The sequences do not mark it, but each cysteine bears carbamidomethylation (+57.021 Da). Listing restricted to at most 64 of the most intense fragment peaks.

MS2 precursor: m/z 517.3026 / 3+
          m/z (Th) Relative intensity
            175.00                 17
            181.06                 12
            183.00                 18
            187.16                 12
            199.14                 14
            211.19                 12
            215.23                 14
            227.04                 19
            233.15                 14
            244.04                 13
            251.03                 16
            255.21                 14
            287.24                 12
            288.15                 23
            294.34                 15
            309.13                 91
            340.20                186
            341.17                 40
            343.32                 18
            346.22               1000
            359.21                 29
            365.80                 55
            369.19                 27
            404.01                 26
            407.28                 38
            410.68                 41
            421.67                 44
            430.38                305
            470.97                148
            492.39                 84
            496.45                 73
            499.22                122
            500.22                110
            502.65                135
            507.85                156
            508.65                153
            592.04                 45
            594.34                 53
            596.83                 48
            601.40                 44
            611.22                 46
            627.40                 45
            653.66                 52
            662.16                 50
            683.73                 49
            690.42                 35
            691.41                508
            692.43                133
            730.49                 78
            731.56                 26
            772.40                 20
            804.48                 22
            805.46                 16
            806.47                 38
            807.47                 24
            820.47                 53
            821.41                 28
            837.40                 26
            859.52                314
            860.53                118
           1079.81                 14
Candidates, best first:
1. HLGLVPLEPGGWLR[Label:13C(6)] [99%]
Molecular formula: C67[13C]6H114N20O17
Calculated monoisotopic mass: 1548.8872 Da
Precursor error: -0.8 ppm
Explained intensity: 58%
Bond coverage: 4 of 13
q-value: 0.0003
Observed mass: 1548.886 Da
Fragment ions:
b6^2+: 309.13
y6^2+: 346.22
b7^2+: 365.80
y7^2+: 410.68
b8^2+: 430.38
a5: 492.39
y5: 594.34
y6: 691.41
y6 isotope: 692.43
b7: 730.49
b7 isotope: 731.56
y7: 820.47
y7 isotope: 821.41
b8: 859.52
b8 isotope: 860.53

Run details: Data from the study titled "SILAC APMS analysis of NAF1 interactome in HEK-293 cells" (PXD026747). In terms of species, the sample is from Homo sapiens. Sample details: strain: Flp-In T-REx 293; material: cells; time: 3 h induction. Digestion: trypsin. The mass spectrometer was LTQ Orbitrap Elite. MS2 resolution: low (0.5 m/z tolerance).